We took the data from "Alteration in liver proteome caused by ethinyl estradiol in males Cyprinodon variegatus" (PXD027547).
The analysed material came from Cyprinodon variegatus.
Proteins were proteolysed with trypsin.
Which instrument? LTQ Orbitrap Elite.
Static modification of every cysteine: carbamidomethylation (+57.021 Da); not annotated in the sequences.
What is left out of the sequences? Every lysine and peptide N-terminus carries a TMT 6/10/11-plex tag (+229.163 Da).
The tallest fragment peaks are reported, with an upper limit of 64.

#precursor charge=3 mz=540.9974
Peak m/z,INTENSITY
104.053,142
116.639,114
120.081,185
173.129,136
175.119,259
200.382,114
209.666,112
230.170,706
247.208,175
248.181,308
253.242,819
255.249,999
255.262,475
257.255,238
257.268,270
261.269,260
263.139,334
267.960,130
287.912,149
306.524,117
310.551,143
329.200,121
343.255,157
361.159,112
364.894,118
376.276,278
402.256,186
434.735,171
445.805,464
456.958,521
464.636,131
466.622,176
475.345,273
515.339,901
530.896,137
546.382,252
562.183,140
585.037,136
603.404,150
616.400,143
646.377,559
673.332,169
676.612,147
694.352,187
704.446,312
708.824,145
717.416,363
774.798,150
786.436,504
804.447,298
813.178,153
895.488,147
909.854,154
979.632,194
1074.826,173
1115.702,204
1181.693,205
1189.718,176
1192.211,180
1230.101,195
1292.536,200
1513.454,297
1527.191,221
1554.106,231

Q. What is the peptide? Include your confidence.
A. {"ATIMASLGTAVK": 0.99}

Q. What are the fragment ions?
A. {"immonium M": 104.053, "tag ion": 230.170, "y1": 376.276, "b2": 402.256, "y2": 475.345, "b3": 515.339, "y3": 546.382, "b4": 646.377, "y5": 704.446, "b5": 717.416, "b6-H2O": 786.436, "b6": 804.447}

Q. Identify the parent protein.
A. Hemoglobin subunit alpha-B-like (A0A3Q2FW46), residues 62 to 73.

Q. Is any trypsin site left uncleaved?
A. None present.

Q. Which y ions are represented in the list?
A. y1, y2, y3 and y5.